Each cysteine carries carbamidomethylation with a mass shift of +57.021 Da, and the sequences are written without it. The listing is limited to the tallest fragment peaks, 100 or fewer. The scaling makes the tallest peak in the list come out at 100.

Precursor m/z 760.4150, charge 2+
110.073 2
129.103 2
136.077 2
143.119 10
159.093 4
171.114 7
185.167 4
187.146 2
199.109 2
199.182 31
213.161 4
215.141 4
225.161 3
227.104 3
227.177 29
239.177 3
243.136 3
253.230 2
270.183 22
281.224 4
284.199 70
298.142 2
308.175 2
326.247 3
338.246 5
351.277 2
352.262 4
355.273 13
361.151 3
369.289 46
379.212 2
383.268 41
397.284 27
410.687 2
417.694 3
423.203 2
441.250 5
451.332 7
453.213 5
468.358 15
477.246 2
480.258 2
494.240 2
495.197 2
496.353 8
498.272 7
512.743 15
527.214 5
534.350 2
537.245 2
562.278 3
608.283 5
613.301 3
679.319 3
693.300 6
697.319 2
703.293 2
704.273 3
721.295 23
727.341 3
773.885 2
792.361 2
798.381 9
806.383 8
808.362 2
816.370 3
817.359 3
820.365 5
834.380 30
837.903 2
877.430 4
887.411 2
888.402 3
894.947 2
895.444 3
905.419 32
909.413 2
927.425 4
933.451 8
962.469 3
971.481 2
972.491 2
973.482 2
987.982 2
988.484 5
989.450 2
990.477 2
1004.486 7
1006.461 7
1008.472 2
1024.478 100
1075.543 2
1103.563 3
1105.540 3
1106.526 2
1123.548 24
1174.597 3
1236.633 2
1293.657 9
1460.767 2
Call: LLGIVPEANDGHLAT
Match probability: 0.99
Runners-up: none found
Mods: none; Chemical formula: C67H110N18O22; Calculated mass: 1518.8042 Da; Mass error: +7.4 ppm; Matched intensity: 65%; Bonds covered: 10 of 14; Protein's organism: Homo sapiens; Precursor neutral mass: 1518.815 Da; Order taken from the database: H12-T15
Peak annotations: y(10) at 1024.478 | b(3) at 284.199 | a(4) at 369.289 | internal-LGIV at 383.268 | a(2) at 199.182 | b(2) at 227.177 | b(4) at 397.284 | y(11) at 1123.548 | internal-GIV at 270.183 | a(5) at 468.358 | y(10)(2+) at 512.743 | internal-LG-CO at 143.119 | y(13) at 1293.657 | y(8) at 798.381 | b(5) at 496.353 | internal-LG at 171.114 | y(5) at 498.272 | y(10)-H2O at 1006.461 | internal-PEAND at 527.214 | y(4) at 441.250 | internal-IV at 213.161 | y(9) at 927.425 | internal-IV-CO at 185.167 | y(11)(2+) at 562.278 | y(11)-H2O at 1105.540 | y(6) at 613.301 | internal-PE at 227.104 | y(7) at 727.341 | imm. H at 110.073 | internal-GHL at 308.175 | internal-GHLA at 379.212 | y(11)-NH3 at 1106.526 | internal-PE-CO at 199.109 | y(12) at 1236.633 | internal-PEA at 298.142 | y(5)-H2O at 480.258 | y(9)-H2O at 909.413 | internal-DGHL at 423.203

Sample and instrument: Organism(s): Homo sapiens. Fragmented by HCD.